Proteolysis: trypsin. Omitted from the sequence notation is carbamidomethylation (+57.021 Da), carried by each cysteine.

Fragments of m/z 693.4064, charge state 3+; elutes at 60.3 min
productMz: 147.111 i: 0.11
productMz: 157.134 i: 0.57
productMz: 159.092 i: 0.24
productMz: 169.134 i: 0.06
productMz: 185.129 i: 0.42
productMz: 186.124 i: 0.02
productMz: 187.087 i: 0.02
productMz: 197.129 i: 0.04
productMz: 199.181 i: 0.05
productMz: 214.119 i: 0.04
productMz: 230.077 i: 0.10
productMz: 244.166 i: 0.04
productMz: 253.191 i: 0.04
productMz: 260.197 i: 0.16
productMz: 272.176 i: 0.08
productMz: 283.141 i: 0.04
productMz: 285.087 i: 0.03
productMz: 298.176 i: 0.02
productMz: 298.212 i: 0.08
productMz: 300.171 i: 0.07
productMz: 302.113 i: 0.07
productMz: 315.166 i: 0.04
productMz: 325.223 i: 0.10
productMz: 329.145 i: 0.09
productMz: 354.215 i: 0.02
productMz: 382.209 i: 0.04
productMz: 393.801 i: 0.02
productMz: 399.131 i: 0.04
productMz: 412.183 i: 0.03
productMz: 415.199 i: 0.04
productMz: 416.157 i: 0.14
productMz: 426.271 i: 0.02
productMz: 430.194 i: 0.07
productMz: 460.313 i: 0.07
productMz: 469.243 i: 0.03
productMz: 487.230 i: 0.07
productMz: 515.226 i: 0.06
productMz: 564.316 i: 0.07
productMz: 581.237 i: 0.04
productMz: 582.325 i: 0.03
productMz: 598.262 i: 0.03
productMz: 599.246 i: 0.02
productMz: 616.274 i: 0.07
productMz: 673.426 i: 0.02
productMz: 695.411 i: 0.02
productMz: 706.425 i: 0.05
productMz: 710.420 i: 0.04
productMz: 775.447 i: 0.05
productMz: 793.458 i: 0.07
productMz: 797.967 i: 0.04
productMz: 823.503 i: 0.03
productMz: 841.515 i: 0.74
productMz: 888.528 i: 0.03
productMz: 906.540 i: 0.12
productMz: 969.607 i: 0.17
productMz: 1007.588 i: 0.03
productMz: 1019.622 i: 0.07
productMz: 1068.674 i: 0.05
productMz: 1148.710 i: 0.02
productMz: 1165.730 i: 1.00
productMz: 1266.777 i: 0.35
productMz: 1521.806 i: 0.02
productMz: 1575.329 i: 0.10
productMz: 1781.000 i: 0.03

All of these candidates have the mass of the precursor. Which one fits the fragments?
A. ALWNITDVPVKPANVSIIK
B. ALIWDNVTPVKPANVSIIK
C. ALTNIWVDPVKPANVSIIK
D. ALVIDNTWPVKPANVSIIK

B, i.e. ALIWDNVTPVKPANVSIIK.

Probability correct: 99%
What each peak is:
y1	147.11
a2	157.13
imm W	159.09
int PV-CO	169.13
b2	185.13
int NV-CO	186.12
int PV	197.13
int NV	214.12
int DN	230.08
y2	260.20
int IW-CO	272.18
int PAN	283.14
int VTP	298.18
b3	298.21
int IW	300.17
int WD	302.11
int NVT	315.17
int PVK	325.22
int DNV	329.15
int PANV	382.21
int IWD	415.20
int WDN	416.16
int TPVK	426.27
int DNVT	430.19
y4	460.31
int PANVS	469.24
int WDNV	515.23
int PANVSI	582.33
y6	673.43
y15²⁺	797.97
y8-H2O	823.50
y8	841.52
y9	969.61
y10	1068.67
y11-NH3	1148.71
y11	1165.73
y12	1266.78
y16	1781.00